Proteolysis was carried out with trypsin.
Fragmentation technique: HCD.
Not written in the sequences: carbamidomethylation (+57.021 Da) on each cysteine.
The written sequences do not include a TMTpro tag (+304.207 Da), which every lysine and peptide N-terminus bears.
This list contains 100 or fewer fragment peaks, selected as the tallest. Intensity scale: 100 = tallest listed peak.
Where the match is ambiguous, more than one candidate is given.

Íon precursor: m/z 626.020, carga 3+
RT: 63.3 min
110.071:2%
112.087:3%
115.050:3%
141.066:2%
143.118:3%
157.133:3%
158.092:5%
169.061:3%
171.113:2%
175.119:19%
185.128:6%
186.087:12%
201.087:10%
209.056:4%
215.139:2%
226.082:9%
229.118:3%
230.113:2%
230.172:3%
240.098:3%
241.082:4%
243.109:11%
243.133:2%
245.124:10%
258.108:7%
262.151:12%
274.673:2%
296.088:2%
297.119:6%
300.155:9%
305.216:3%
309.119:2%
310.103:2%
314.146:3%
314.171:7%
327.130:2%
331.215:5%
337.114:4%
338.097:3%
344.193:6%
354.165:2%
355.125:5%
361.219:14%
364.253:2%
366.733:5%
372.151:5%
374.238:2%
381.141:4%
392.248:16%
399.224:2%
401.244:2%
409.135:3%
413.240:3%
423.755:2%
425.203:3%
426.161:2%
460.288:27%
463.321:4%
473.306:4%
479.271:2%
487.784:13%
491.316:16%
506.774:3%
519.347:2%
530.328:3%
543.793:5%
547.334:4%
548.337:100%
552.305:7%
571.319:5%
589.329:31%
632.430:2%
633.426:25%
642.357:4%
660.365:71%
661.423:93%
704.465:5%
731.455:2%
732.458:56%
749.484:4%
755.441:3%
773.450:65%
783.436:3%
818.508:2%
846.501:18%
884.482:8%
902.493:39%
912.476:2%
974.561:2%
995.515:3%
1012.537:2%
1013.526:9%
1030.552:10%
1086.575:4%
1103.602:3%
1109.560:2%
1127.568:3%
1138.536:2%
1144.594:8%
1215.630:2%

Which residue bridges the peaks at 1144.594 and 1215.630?
The residue matching the gap of 71.036 is alanine (A), residue mass 71.037.

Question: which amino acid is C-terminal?
Arginine, symbol R.

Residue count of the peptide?
Peptide length = 15 residues.

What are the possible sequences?
1. SVGLANQELAEVVSR - 99%

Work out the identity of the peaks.
ion	m/z
imm. R-NH3	112.087
GL-CO internal	143.118
LA-CO internal	157.133
y1-NH3+	158.092
GL internal	171.113
y1+	175.119
LA internal	185.128
AN internal	186.087
AE internal	201.087
EL-CO internal	215.139
EV internal	229.118
QE-CO internal	230.113
QE-H2O internal	240.098
NQ internal	243.109
EL internal	243.133
y2-NH3+	245.124
QE internal	258.108
y2+	262.151
AEV internal	300.155
intact tag	305.216
ANQ internal	314.146
ELA internal	314.171
y3-NH3+	344.193
y3+	361.219
a1+	364.253
NQE internal	372.151
b1+	392.248
AEVV internal	399.224
LAEV internal	413.240
y4+	460.288
a2+	463.321
b2-H2O+	473.306
b2+	491.316
y9-H2O++	506.774
b3-H2O+	530.328
b3+	548.337
y5-H2O+	571.319
y5+	589.329
a4+	633.426
y6-H2O+	642.357
y6+	660.365
b4+	661.423
a5+	704.465
b5+	732.458
y7-H2O+	755.441
y7+	773.450
a6+	818.508
b6+	846.501
y8-H2O+	884.482
y8+	902.493
b7+	974.561
y9-H2O+	1012.537
y9-NH3+	1013.526
y9+	1030.552
b8-NH3+	1086.575
b8+	1103.602
y10-NH3+	1127.568
y10+	1144.594
y11+	1215.630

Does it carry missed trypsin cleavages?
The peptide contains none.

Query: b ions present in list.
b1, b2, b3, b4, b5, b6, b7 and b8.